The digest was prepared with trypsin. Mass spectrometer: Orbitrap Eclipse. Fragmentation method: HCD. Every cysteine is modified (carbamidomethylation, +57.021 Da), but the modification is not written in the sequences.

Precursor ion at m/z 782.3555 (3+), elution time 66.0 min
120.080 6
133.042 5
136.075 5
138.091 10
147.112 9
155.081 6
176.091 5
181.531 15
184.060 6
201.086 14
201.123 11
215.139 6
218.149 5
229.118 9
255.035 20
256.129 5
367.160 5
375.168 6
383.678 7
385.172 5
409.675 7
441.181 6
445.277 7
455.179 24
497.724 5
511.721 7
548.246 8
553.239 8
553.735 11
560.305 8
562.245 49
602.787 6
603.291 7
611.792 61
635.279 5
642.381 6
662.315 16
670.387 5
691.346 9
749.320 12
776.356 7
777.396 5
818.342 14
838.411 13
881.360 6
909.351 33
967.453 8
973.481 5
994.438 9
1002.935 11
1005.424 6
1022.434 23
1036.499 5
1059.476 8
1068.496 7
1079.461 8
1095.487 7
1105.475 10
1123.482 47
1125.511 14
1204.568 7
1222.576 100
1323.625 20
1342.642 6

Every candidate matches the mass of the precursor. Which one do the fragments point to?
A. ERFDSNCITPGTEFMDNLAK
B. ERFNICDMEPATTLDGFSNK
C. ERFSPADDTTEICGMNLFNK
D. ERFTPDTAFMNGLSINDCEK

Option A.

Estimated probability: 99%
Interpreted peaks: 120.080 is immonium F, 133.042 is immonium C(cam), 147.112 is y1, 155.081 is int(PG), 201.123 is y2-17, 215.139 is int(IT), 218.149 is y2, 256.129 is int(TPG), 375.168 is b6(2+), 385.172 is int(PGTE), 445.277 is y4, 455.179 is b7(2+), 511.721 is b8(2+), 548.246 is b4, 553.239 is b9-18(2+), 553.735 is b9-17(2+), 560.305 is y5, 562.245 is b9(2+), 602.787 is y11-18(2+), 603.291 is y11-18(2+) iso1, 611.792 is y11(2+), 635.279 is b5, 662.315 is y12(2+), 691.346 is y6, 749.320 is b6, 776.356 is p-18(3+), 838.411 is y7, 881.360 is a7, 909.351 is b7, 967.453 is y8, 994.438 is a8, 1022.434 is b8, 1068.496 is y9, 1095.487 is a9, 1105.475 is b9-18, 1123.482 is b9, 1204.568 is y11-18, 1222.576 is y11, 1323.625 is y12